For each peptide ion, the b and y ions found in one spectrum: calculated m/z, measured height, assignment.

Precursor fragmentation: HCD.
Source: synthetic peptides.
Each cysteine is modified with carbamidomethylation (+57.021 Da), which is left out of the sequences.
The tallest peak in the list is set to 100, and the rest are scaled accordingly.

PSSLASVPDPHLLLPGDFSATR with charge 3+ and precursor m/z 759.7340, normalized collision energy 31
(175.119,5%) y_1
(185.092,15%) b_2
(272.124,15%) b_3
(347.204,1%) y_3
(385.208,11%) b_4
(425.706,3%) y_8++
(456.245,19%) b_5
(482.248,1%) y_9++
(543.277,10%) b_6
(544.772,18%) b_11++
(581.304,16%) y_5
(601.314,12%) b_12++
(642.346,13%) b_7
(657.856,9%) b_13++
(663.862,8%) y_12++
(712.388,70%) y_13++
(714.398,3%) b_14++
(753.353,4%) y_7
(769.902,1%) y_14++
(818.428,26%) y_15++
(850.405,100%) y_8
(854.425,19%) b_9
(867.962,7%) y_16++
(911.478,10%) y_17++
(946.997,17%) y_18++
(951.478,1%) b_10
(963.489,27%) y_9
(1001.518,1%) b_20++
(1003.539,4%) y_19++
(1047.055,5%) y_20++
(1076.573,27%) y_10
(1090.571,6%) y_21++
(1189.658,18%) y_11
(1423.769,4%) y_13
(1635.849,3%) y_15

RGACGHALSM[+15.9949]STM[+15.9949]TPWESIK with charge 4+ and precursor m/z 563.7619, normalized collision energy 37
(147.113,90%) y_1
(260.197,10%) y_2
(320.143,74%) b_6++
(347.229,28%) y_3
(355.661,100%) b_7++
(380.205,22%) y_6++
(412.203,38%) b_8++
(455.719,59%) b_9++
(476.271,22%) y_4
(502.219,24%) b_5
(529.237,30%) b_10++
(623.277,10%) b_12++
(639.278,26%) b_6
(662.351,29%) y_5
(710.315,19%) b_7
(759.404,70%) y_6
(823.399,18%) b_8
(860.451,20%) y_7

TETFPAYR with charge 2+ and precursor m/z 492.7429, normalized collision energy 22
(175.119,2%) y_1
(231.098,61%) b_2
(253.640,7%) y_4++
(327.174,2%) y_5++
(332.145,17%) b_3
(338.182,1%) y_2
(377.698,2%) y_6++
(409.219,2%) y_3
(442.219,1%) y_7++
(479.214,3%) b_4
(506.272,71%) y_4
(653.341,25%) y_5
(754.388,100%) y_6
(883.431,2%) y_7

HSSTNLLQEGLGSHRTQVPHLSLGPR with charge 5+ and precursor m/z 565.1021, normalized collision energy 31
(175.119,4%) y_1
(225.098,6%) b_2
(264.114,3%) b_5++
(272.172,1%) y_2
(312.130,1%) b_3
(320.656,12%) b_6++
(329.193,4%) y_3
(377.198,6%) b_7++
(390.230,5%) y_7++
(413.178,5%) b_4
(438.756,25%) y_8++
(441.227,2%) b_8++
(442.277,3%) y_4
(488.290,2%) y_9++
(499.951,1%) y_13+++
(505.749,1%) b_9++
(527.221,74%) b_5
(528.962,2%) y_14+++
(529.309,17%) y_5
(547.969,15%) y_15+++
(585.664,7%) y_16+++
(602.844,2%) y_11++
(604.671,51%) y_17+++
(640.305,100%) b_6
(647.685,57%) y_18+++
(649.333,1%) b_18+++
(680.894,2%) y_12++
(690.371,42%) y_19+++
(728.066,8%) y_20+++
(749.423,4%) y_13++
(753.389,16%) b_7
(779.452,5%) y_7
(792.940,4%) y_14++
(821.450,15%) y_15++
(837.458,1%) y_23+++
(876.505,20%) y_8
(877.992,3%) y_16++
(881.448,3%) b_8
(906.503,13%) y_17++
(971.024,6%) y_18++

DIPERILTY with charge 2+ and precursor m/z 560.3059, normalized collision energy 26
(182.081,7%) y_1
(229.118,8%) b_2
(283.129,8%) y_2
(326.171,1%) b_3
(396.213,1%) y_3
(446.250,100%) y_7++
(469.769,1%) b_8++
(502.792,1%) y_8++
(509.297,1%) y_4
(611.315,1%) b_5
(665.398,1%) y_5
(724.399,1%) b_6
(794.441,2%) y_6
(837.483,7%) b_7
(891.493,45%) y_7
(938.531,4%) b_8

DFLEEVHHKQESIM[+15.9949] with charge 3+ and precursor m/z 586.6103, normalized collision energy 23
(166.053,12%) y_1
(263.103,25%) b_2
(279.137,1%) y_2
(376.186,5%) y_6++
(376.187,5%) b_3
(444.716,1%) y_7++
(505.229,1%) b_4
(513.245,2%) y_8++
(562.779,3%) y_9++
(568.280,1%) b_9++
(627.301,9%) y_10++
(691.822,48%) y_11++
(696.831,1%) b_11++
(740.347,2%) b_12++
(748.364,100%) y_12++
(796.889,18%) b_13++
(870.399,1%) b_7
(888.424,1%) y_7

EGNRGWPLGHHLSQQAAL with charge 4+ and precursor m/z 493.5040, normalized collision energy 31
(132.102,100%) y_1
(203.139,39%) y_2
(350.662,7%) b_6++
(399.188,27%) b_7++
(455.730,4%) b_8++
(457.215,3%) b_4
(484.241,3%) b_9++
(514.237,3%) b_5
(523.927,67%) b_14+++
(566.613,41%) b_15+++
(590.292,16%) b_16+++
(621.300,30%) b_11++
(636.346,3%) y_12++
(677.842,33%) b_12++
(700.316,37%) b_6
(721.358,40%) b_13++
(785.387,94%) b_14++
(849.416,43%) b_15++
(884.935,13%) b_16++
(910.453,7%) b_8
(967.474,3%) b_9
(1104.533,8%) b_10

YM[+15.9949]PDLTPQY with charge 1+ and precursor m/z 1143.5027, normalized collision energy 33
(310.140,11%) y_2
(311.106,36%) b_2
(407.193,100%) y_3
(408.159,2%) b_3
(508.240,16%) y_4
(523.186,10%) b_4
(636.270,7%) b_5
(737.317,12%) b_6
(833.404,12%) y_7

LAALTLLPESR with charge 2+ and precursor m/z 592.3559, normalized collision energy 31
(175.119,3%) y_1
(185.128,49%) b_2
(256.166,59%) b_3
(262.151,17%) y_2
(301.169,1%) y_5++
(369.250,5%) b_4
(391.194,1%) y_3
(408.235,1%) y_7++
(470.297,11%) b_5
(488.246,77%) y_4
(583.381,7%) b_6
(601.330,50%) y_5
(696.465,1%) b_7
(714.414,53%) y_6
(815.462,100%) y_7
(928.546,29%) y_8
(999.583,33%) y_9
(1070.620,8%) y_10

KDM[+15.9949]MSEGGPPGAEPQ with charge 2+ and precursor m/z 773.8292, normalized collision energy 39
(147.076,39%) y_1
(244.129,100%) y_2
(598.283,1%) y_6
(695.336,4%) y_7
(852.323,6%) b_8
(949.375,1%) b_9

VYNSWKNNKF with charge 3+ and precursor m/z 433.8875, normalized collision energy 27
(166.086,43%) y_1
(294.181,9%) y_2
(408.224,22%) y_3
(462.240,16%) y_7++
(519.262,42%) y_8++
(522.267,84%) y_4
(600.793,100%) y_9++
(650.362,15%) y_5
(836.441,12%) y_6
(923.473,21%) y_7

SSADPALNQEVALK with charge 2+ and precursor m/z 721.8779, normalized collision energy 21
(147.113,9%) y_1
(175.071,12%) b_2
(246.108,5%) b_3
(260.197,5%) y_2
(331.234,13%) y_3
(361.135,52%) b_4
(430.302,4%) y_4
(458.188,4%) b_5
(493.287,1%) y_9++
(529.225,7%) b_6
(541.814,100%) y_10++
(559.345,3%) y_5
(599.327,20%) y_11++
(634.846,10%) y_12++
(642.309,12%) b_7
(678.362,2%) y_13++
(687.404,4%) y_6
(756.352,2%) b_8
(801.446,16%) y_7
(884.411,1%) b_9
(914.531,7%) y_8
(985.568,4%) y_9
(1013.453,1%) b_10
(1082.620,36%) y_10
(1112.522,3%) b_11
(1183.559,1%) b_12
(1197.647,5%) y_11
(1268.684,1%) y_12
(1296.643,3%) b_13